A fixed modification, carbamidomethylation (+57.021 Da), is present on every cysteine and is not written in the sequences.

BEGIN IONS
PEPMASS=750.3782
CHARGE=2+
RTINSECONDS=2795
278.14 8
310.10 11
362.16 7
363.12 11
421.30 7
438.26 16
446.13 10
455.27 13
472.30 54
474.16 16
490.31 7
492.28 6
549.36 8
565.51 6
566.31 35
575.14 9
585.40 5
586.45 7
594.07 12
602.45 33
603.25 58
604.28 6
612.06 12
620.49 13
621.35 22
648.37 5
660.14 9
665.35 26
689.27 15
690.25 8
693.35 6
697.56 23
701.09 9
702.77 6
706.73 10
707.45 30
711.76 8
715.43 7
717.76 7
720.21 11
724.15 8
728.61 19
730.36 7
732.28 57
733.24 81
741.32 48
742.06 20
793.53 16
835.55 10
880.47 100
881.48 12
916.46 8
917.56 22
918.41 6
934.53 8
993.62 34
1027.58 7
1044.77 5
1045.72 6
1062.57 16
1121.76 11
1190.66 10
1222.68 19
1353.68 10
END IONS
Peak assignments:
m/z 310.10: y2 +YK
m/z 438.26: y3 +Q
m/z 566.31: y4 +Q
m/z 665.35: y5 +V
m/z 793.53: y6 +Q
m/z 880.47: y7 +S
m/z 993.62: y8 +L
m/z 1121.76: y9 +Q
m/z 1222.68: y10 +T
m/z 612.06: y10++
m/z 278.14: b2 +YN
m/z 620.49: b5 +TQL
m/z 707.45: b6 +S
m/z 835.55: b7 +Q
m/z 934.53: b8 +V
m/z 1062.57: b9 +Q
m/z 1190.66: b10 +Q
m/z 1353.68: b11 +Y
m/z 421.30: y3-NH3
m/z 549.36: y4-NH3
m/z 648.37: y5-NH3
m/z 362.16: b3-NH3
m/z 490.31: b4-NH3
m/z 602.45: b5-H2O
m/z 603.25: b5-NH3
m/z 689.27: b6-H2O
m/z 916.46: b8-H2O
m/z 917.56: b8-NH3
m/z 741.32: p-H2O++
m/z 604.28: b5-NH3 isotope
m/z 881.48: y7 isotope
m/z 918.41: b8-NH3 isotope
Leading candidate: YNTQLSQVQQYK 99%
Modified residues: none; Molecular formula: C66H102N18O22; Theoretical neutral mass: 1498.7416 Da; Precursor mass error: +0.2 ppm; Matched intensity: 56%; Backbone bonds with an ion: 10 of 11; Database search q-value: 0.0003; Neutral mass: 1498.742 Da

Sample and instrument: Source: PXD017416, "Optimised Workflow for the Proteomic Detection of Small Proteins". Sampled organism(s): Bacillus subtilis subsp. subtilis str. 168. Recorded for this sample: strain: 168 trp+; material: cells; extract: Lys-C digest; method: LTQ Orbitrap Elite, CID. Fragmentation technique: CID. Fragment tolerance: 0.5 m/z.